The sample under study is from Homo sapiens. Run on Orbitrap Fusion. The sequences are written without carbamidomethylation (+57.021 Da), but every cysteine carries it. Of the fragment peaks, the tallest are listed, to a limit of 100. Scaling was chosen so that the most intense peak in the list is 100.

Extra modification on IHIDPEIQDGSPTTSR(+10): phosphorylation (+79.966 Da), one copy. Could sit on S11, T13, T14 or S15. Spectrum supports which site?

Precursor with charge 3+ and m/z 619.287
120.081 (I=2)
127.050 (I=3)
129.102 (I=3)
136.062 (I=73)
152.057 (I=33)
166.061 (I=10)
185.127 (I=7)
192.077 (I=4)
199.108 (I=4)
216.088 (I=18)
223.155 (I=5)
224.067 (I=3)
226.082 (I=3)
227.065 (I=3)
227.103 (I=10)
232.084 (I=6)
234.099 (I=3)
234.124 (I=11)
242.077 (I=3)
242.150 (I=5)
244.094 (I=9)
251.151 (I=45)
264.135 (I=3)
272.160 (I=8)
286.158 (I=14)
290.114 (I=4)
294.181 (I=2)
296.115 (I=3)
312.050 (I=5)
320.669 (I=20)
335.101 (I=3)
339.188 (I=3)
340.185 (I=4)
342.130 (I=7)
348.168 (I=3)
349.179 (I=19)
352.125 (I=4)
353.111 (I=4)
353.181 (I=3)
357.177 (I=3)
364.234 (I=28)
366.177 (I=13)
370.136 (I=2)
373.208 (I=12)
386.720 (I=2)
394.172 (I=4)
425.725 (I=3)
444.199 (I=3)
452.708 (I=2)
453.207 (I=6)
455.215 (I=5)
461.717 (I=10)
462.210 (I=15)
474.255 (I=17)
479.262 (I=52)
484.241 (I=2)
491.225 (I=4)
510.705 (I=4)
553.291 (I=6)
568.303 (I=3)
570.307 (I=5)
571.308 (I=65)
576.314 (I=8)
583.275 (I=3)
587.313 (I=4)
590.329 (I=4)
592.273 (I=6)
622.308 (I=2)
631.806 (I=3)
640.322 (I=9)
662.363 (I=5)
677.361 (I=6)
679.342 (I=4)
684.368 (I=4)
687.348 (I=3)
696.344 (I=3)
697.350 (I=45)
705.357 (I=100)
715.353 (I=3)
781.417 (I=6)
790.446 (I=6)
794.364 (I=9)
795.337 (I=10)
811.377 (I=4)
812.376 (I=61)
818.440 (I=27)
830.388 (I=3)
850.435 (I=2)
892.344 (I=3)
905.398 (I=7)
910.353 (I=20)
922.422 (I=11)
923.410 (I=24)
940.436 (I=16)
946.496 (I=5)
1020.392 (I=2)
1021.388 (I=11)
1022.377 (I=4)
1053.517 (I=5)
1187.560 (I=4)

The location is S11: IHIDPEIQDGS(ph)PTTSR(+10). ion(s): y(5)^2+ at 286.158, y(4) at 474.255 and y(5) at 571.308 | fits: S11 | does not fit: T13. Placement on S11 fits y(5)^2+ at 286.158, y(4) at 474.255 and y(5) at 571.308; placement on T14 does not. The assignment to S11 agrees with y(5)^2+ at 286.158, y(4) at 474.255 and y(5) at 571.308, while the assignment to S15 does not.

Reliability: 0.99
Ion assignments:
- y(1), 185.127
- int(PT), 199.108
- a(2), 223.155
- int(PE), 227.103
- int(IQ), 242.150
- int(QD), 244.094
- b(2), 251.151
- y(2), 272.160
- y(5)^2+, 286.158
- y(6)-H3PO4^2+, 320.669
- int(PEI), 340.185
- int(DPE), 342.130
- y(7)-H3PO4^2+, 349.179
- b(6)^2+, 353.181
- int(IQD), 357.177
- b(3), 364.234
- int(HID), 366.177
- y(3), 373.208
- int(IDPE), 455.215
- y(4), 474.255
- b(4), 479.262
- y(9)-H2O^2+, 510.705
- y(5), 571.308
- b(5), 576.314
- int(PEIQD), 583.275
- a(6), 677.361
- b(6)-H2O, 687.348
- y(7)-H3PO4, 697.350
- b(6), 705.357
- a(7), 790.446
- y(8)-H3PO4, 812.376
- b(7), 818.440
- y(8)-H2O, 892.344
- y(8), 910.353
- y(9)-H3PO4, 940.436
- b(8), 946.496
- y(9)-NH3, 1021.388
- y(9)-NH3 iso1, 1022.377
- y(10)-H3PO4, 1053.517
- b(11)-H3PO4, 1187.560